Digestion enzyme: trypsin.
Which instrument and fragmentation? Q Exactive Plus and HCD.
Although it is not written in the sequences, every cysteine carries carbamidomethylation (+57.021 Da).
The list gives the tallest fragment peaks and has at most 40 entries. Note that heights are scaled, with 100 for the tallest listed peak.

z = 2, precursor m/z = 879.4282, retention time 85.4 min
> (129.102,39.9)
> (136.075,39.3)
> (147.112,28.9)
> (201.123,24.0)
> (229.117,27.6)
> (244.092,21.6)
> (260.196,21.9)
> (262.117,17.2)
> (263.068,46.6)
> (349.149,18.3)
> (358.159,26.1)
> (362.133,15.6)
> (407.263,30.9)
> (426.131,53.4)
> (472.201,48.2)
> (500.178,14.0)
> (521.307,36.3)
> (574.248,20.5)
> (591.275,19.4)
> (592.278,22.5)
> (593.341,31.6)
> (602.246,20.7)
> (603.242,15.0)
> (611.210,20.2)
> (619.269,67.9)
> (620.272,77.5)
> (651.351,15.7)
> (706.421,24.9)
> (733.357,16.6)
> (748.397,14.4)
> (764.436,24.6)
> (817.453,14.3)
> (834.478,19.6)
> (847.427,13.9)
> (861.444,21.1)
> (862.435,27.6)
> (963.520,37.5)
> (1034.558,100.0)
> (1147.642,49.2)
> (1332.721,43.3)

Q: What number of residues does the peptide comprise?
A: Its length is 15 residues.

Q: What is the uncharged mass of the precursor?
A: Neutral mass: 1756.842 Da; formula: (m/z − 1.00728) × 2.

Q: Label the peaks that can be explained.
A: y1 147.11 | y5 593.34 | y6 706.42 | y7 834.48 | y8 963.52 | y9 1034.56 | y10 1147.64 | y12 1332.72 | y13^2 748.40 | b2 263.07 | b3 426.13 | b5 611.21 | y1-18 129.10 | y7-17 817.45 | b3-64 362.13 | precursor-64^2 847.43 | internal NF 262.12 | internal YGQ 349.15 | Y immonium 136.08

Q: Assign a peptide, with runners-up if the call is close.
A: M(+15.99)DYGQIAEQLGNFKK (0.99)

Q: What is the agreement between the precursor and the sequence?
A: The theoretical m/z is 879.4300, which gives an error of -2.0 ppm.

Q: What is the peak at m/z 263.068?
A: m/z 263.068 is assigned as b2, that is, the first 2 residues (MD), charge 1+.